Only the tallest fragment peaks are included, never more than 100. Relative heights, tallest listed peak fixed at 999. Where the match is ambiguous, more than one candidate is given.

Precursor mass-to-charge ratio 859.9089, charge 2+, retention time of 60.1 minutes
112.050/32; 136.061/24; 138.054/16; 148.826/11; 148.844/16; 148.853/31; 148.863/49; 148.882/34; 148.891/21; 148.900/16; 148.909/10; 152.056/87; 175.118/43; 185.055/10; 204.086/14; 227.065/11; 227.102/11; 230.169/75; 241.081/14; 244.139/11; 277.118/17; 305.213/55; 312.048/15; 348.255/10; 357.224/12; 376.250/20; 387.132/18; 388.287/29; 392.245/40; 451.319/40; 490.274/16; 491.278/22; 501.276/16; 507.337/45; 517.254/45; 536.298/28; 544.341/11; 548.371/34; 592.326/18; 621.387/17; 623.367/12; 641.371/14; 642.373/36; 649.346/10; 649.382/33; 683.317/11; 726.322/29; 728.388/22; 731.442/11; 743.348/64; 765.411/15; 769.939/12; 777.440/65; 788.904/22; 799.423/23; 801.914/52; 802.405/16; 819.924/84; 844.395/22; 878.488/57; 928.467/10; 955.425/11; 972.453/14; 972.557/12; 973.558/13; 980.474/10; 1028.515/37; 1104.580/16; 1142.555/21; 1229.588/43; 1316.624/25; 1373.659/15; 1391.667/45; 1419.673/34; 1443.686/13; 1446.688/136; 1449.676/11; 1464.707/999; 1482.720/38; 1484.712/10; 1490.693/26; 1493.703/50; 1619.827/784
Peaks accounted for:
| m/z | ion |
|---|---|
| 175.12 | y1 |
| 244.14 | y2-H3PO4 |
| 305.21 | intact tag |
| 357.22 | y3-H3PO4 |
| 392.25 | b1 |
| 517.25 | y4-H3PO4 |
| 536.30 | b3 |
| 621.39 | a4 |
| 649.38 | b4 |
| 743.35 | y6-H3PO4 |
| 777.44 | b5 |
| 844.40 | y7-H3PO4 |
| 878.49 | b6 |
| 972.45 | y8-H3PO4 |
| 1104.58 | b8 |
| 1142.56 | y10-H3PO4 |
| 1229.59 | y11-H3PO4 |
Sequence: (+304.21)-SSGLQTPEC(+57.02)LS(+79.97)R [high, 90%]
Molecular formula: C61[13C]7H117N18[15N]2O27PS | Calculated monoisotopic mass: 1717.8031 Da | Bond coverage: 7 of 11 | Observed mass: 1717.803 Da | Residues the ladder does not order: S2-G3, P7-E8, C9-S11

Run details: In terms of species, the sample is from Mus musculus. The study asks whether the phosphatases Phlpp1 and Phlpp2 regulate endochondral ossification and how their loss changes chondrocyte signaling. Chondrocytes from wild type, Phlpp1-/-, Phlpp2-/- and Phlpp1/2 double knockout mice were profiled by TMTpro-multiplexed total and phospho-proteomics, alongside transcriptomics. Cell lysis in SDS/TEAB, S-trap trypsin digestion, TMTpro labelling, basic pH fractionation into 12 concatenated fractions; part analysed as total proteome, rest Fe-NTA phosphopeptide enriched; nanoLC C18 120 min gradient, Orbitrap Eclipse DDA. Sample details: material: chondrocytes; extract: phosphopeptide enriched (Fe-NTA); fraction: 02. The protease here was trypsin.